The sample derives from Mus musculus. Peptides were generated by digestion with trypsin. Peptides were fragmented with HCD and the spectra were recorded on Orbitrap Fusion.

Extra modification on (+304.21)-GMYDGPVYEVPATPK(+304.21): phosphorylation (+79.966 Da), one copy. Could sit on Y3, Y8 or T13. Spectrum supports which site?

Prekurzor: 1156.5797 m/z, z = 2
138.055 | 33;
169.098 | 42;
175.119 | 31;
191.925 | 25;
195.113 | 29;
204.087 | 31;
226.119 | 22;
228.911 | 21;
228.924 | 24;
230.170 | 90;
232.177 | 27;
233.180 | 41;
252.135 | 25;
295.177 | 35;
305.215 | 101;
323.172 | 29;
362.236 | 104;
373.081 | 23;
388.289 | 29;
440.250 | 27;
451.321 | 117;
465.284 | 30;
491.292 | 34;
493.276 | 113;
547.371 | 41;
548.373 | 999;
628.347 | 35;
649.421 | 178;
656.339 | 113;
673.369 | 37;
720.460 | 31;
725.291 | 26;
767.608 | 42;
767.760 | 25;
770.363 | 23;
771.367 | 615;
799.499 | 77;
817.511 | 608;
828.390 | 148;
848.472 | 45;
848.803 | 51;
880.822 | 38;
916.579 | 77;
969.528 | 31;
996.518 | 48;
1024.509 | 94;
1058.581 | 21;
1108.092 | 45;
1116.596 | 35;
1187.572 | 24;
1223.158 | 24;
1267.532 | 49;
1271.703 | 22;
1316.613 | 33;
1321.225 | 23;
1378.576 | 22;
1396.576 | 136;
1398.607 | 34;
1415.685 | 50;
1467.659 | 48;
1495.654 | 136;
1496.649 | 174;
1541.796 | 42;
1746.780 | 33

The site is Y8, that is, (+304.21)-GMYDGPVY(+79.97)EVPATPK(+304.21). On the basis of b3 at 656.339, b4 at 771.367 and b5 at 828.390, the site that fits is Y8, not Y3. y3 at 649.421, y5 at 817.511 and b9 at 1396.576 will fit Y8 but will not fit T13.

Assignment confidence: 99%
Fragment ions: 169.098 internal PA | 305.215 intact tag | 362.236 b1 | 373.081 internal Y(+79.97)E | 451.321 y1 | 465.284 a2 | 493.276 b2 | 548.373 y2 | 628.347 a3 | 649.421 y3 | 656.339 b3 | 720.460 y4 | 771.367 b4 | 799.499 y5-H2O | 817.511 y5 | 828.390 b5 | 916.579 y6 | 996.518 a7 | 1024.509 b7 | 1267.532 b8 | 1378.576 b9-H2O | 1396.576 b9 | 1467.659 a10 | 1495.654 b10 | 1496.649 b10 iso1 | 1541.796 y11 | 1746.780 b13-H2O